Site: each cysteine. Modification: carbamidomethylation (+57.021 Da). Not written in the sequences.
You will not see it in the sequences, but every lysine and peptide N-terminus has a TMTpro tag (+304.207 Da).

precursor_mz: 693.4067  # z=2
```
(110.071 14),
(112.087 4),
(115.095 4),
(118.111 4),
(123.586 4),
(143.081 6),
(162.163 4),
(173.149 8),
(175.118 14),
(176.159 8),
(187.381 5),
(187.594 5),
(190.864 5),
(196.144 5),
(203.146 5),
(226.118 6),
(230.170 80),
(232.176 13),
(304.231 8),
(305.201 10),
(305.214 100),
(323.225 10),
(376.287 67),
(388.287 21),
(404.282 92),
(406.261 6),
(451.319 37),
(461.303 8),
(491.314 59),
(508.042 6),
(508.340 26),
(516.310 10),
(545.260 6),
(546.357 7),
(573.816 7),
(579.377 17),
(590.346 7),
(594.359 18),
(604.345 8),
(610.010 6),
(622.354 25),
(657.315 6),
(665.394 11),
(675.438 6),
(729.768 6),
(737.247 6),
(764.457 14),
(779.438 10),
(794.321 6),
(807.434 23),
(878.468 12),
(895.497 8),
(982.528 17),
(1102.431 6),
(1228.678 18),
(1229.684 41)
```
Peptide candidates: {"VSMANAGK": 0.99}
Chemical formula: C47[13C]14H106N12[15N]4O17S | Error: -0.4 ppm | Intensity explained: 56% | From protein: Peptidyl-prolyl cis-trans isomerase B (Ppib, P24369) | Taxon: Mus musculus | Precursor neutral mass: 1384.799 Da | Residues whose order the peaks leave open: A4-N5
Assignments:
```
(110.071 14) "?",
(112.087 4) "?",
(115.095 4) "?",
(118.111 4) "?",
(123.586 4) "?",
(143.081 6) "?",
(162.163 4) "?",
(173.149 8) "?",
(175.118 14) "?",
(176.159 8) "?",
(187.381 5) "?",
(187.594 5) "?",
(190.864 5) "?",
(196.144 5) "?",
(203.146 5) "?",
(226.118 6) "?",
(230.170 80) "?",
(232.176 13) "?",
(304.231 8) "?",
(305.201 10) "?",
(305.214 100) "whole tag",
(323.225 10) "?",
(376.287 67) "a1",
(388.287 21) "?",
(404.282 92) "b1",
(406.261 6) "?",
(451.319 37) "y1",
(461.303 8) "?",
(491.314 59) "b2",
(508.042 6) "?",
(508.340 26) "y2",
(516.310 10) "?",
(545.260 6) "?",
(546.357 7) "?",
(573.816 7) "?",
(579.377 17) "y3",
(590.346 7) "?",
(594.359 18) "a3",
(604.345 8) "b3-H2O",
(610.010 6) "?",
(622.354 25) "b3",
(657.315 6) "?",
(665.394 11) "?",
(675.438 6) "?",
(729.768 6) "?",
(737.247 6) "?",
(764.457 14) "y5",
(779.438 10) "a5",
(794.321 6) "?",
(807.434 23) "b5",
(878.468 12) "b6",
(895.497 8) "y6",
(982.528 17) "y7",
(1102.431 6) "?",
(1228.678 18) "?",
(1229.684 41) "?"
```

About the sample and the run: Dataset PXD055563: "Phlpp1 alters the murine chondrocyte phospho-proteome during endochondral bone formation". Sample origin: Mus musculus. Sample conditions: material: chondrocytes; extract: total protein (unenriched); fraction: 01. Digestion was done with trypsin. The instrument was Orbitrap Fusion Lumos.